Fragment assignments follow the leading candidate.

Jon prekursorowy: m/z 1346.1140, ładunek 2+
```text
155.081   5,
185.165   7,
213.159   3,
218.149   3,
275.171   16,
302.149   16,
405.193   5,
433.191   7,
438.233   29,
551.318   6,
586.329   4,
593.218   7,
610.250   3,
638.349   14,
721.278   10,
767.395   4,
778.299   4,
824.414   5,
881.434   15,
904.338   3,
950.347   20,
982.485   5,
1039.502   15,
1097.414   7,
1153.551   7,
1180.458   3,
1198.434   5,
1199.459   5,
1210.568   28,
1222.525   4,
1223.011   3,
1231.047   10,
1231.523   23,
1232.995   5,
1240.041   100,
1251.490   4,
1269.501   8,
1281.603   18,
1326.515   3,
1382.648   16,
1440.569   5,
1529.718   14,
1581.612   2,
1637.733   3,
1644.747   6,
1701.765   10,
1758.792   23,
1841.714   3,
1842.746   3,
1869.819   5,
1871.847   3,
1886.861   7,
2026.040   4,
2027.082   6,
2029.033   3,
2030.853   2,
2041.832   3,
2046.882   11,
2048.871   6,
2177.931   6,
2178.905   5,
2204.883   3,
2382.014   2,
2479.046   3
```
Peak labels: y2 +AK = 218.15; y3 +G = 275.17; y4 +Y = 438.23; y5 +I = 551.32; y6 +S = 638.35; y7 +E = 767.40; y8 +G = 824.41; y9 +G = 881.43; y10 +T = 982.49; y11 +G = 1039.50; y12 +N = 1153.55; y13 +G = 1210.57; y14 +A = 1281.60; y15 +T = 1382.65; y16 +F = 1529.72; y17 +D = 1644.75; y18 +G = 1701.77; y19 +G = 1758.79; y20 +Q = 1886.86; y21 +C[+57.0215] = 2046.88; y22 +M = 2177.93; y24 +GF = 2382.01; y25 +P = 2479.05; y25²⁺ = 1240.04; b2 +VI = 213.16; y20-NH3 = 1869.82; y25-NH3²⁺ = 1231.52; a2 = 185.17; PG internal = 155.08; PGF internal = 302.15; PGFM internal = 433.19; PGFMC[+57.0215] internal = 593.22; PGFMC[+57.0215]Q internal = 721.28
Ranked matches:
- VIPGFMC[+57.0215]QGGDFTAGNGTGGESIYGAK	0.99
Molecular formula: C116H175N31O39S2; Share of listed intensity explained: 75%; Bond coverage: 23 of 26; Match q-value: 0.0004; Precursor neutral mass: 2690.213 Da

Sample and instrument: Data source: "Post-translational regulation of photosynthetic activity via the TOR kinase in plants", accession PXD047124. Derived from Nicotiana benthamiana. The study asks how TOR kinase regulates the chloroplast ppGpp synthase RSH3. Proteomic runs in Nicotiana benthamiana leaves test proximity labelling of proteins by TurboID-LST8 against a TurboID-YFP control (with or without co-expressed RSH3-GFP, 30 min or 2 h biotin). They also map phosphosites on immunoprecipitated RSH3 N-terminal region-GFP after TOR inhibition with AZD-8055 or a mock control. Recorded for this sample: material: leaf; treatment: AZD-8055 (TOR inhibitor); dose: 10 µM. Proteins were proteolysed with trypsin. Instrument used: Q Exactive. Fragmentation used: HCD.